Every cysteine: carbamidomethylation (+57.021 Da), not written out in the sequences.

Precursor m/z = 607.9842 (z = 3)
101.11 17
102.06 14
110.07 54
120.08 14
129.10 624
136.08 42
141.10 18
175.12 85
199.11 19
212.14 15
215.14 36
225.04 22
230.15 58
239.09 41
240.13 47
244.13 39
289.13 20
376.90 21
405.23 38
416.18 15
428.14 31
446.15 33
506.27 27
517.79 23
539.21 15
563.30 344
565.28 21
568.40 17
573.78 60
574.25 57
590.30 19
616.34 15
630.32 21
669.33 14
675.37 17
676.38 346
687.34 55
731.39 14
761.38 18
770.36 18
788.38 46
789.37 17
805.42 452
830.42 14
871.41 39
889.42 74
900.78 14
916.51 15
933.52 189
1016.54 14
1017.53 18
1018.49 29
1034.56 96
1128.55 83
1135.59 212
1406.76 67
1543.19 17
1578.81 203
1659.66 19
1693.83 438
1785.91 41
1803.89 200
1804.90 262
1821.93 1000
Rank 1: KDGDGTITTKELGTVMR
Match probability: 99%
Lower-ranked matches: nothing close
Theoretical neutral mass: 1820.9302 Da
Precursor mass error: +0.3 ppm
Explained intensity: 72%
Bonds covered: 14 of 16
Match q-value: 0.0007
Neutral mass: 1820.931 Da
Residues whose order the peaks leave open: G3-D4, V15-M16
Labelled peaks:
* 101.11 = a1
* 102.06 = immonium E
* 175.12 = y1
* 212.14 = int TK-H2O
* 215.14 = int TI
* 230.15 = int TK
* 244.13 = b2
* 289.13 = y2-NH3
* 405.23 = y3
* 416.18 = b4
* 506.27 = y4
* 517.79 = y9 2+
* 563.30 = y5
* 565.28 = b11-NH3 2+
* 573.78 = b11 2+
* 574.25 = b6
* 616.34 = y11-NH3 2+
* 630.32 = b12 2+
* 669.33 = b7-H2O
* 675.37 = y12 2+
* 676.38 = y6
* 687.34 = b7
* 770.36 = b8-H2O
* 788.38 = b8
* 805.42 = y7
* 871.41 = b9-H2O
* 889.42 = b9
* 933.52 = y8
* 1016.54 = y9-H2O
* 1017.53 = b10
* 1034.56 = y9
* 1128.55 = b11-H2O
* 1135.59 = y10
* 1406.76 = y13
* 1578.81 = y15
* 1693.83 = y16
* 1821.93 = parent

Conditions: The sample was obtained from Mus musculus. A protease was not used on the sample before the peptides were measured. Data acquired on Q Exactive.